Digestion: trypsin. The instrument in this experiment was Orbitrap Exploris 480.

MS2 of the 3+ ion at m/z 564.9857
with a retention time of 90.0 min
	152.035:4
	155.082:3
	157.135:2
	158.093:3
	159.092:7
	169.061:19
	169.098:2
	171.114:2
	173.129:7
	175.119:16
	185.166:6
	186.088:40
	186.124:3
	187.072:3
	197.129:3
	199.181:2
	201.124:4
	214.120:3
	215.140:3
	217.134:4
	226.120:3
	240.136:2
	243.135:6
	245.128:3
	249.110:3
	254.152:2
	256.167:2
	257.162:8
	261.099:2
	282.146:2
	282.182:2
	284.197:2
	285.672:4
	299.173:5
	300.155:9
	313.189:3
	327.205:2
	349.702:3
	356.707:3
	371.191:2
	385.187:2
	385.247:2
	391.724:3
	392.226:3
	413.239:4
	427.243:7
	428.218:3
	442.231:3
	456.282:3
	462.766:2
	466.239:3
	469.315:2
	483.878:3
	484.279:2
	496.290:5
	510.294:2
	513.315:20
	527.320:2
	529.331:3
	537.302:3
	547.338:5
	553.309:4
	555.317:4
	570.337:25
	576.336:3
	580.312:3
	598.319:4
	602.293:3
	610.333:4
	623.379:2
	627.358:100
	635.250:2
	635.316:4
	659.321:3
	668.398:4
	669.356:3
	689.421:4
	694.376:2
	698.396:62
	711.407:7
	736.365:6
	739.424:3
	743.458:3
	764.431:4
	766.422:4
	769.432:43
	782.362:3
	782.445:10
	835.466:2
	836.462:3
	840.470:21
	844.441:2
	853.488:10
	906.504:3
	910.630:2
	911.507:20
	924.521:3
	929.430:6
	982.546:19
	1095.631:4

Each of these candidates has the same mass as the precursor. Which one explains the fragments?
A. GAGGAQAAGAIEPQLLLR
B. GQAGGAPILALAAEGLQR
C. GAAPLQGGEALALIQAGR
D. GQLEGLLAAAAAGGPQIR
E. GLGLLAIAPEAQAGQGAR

Pick D, GQLEGLLAAAAAGGPQIR. Ion matches (b and y): 2 for A, 3 for B, 1 for C, 21 for D and 2 for E.

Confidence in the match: 99%
Peak labels:
int GP	155.082
a2	158.093
b2-NH3	169.061
int GL	171.114
y1	175.119
b2	186.088
int EG	187.072
int AAA	214.120
int LE-CO	215.140
int PQ	226.120
int LE	243.135
int LAA	256.167
y4²⁺	257.162
b3-NH3	282.146
int GLL	284.197
y5²⁺	285.672
b3	299.173
int LEG	300.155
int LAAA	327.205
y7²⁺	349.702
int QLE	371.191
int LEGL	413.239
b4	428.218
y4-NH3	496.290
y4	513.315
y5-NH3	553.309
y5	570.337
b6-H2O	580.312
b6	598.319
y6-NH3	610.333
y6	627.358
b7-NH3	694.376
y7	698.396
b7	711.407
b8-H2O	764.431
y8	769.432
b8	782.445
b9-H2O	835.466
b9-NH3	836.462
y9	840.470
b9	853.488
b10-H2O	906.504
y10	911.507
b10	924.521
y11	982.546
y12	1095.631